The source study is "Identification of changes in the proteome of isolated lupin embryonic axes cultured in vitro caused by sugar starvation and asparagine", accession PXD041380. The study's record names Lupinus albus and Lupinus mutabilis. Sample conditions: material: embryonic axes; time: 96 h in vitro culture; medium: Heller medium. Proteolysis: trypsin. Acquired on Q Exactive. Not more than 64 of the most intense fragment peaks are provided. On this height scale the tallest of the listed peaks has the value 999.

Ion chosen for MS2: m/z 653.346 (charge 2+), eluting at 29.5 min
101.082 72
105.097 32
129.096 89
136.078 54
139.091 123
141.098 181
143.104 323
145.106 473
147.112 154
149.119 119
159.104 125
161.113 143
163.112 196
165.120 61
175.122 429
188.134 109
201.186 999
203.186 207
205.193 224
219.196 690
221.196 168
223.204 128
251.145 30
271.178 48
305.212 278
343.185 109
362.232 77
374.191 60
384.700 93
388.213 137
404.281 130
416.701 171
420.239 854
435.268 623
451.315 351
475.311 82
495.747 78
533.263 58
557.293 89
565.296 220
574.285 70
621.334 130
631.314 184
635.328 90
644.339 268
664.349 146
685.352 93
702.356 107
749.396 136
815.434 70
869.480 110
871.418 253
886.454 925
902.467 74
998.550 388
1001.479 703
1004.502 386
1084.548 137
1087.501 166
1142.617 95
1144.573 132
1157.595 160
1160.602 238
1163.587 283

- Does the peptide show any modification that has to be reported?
  Yes, the peptide is modified: an iTRAQ 8-plex tag on the N-terminus.

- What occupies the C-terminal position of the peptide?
  It is arginine (R).

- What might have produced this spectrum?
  {"(itraq8)-DHQADFLR": "99%"}

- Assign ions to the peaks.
  175.12 = y1 | 271.18 = y2-NH3 | 305.21 = intact tag | 420.24 = b1 | 435.27 = y3 | 533.26 = y4-NH3 | 557.29 = b2 | 621.33 = y5 | 644.34 = precursor-H2O^2 | 685.35 = b3 | 749.40 = y6 | 871.42 = b5 | 886.45 = y7 | 1001.48 = b6-NH3

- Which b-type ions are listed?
  b1, b2, b3 and b5.

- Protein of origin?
  Ubiquitin receptor RAD23 (Lalb_Chr06g0166151, A0A6A5N3T0, Lupinus albus), residues 345 to 352 (shared; other genes: 5).

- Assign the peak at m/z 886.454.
  The signal at m/z 886.454 corresponds to y7, namely the last 7 residues (HQADFLR), charge 1+.

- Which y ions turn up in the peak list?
  y1, y3, y5, y6 and y7.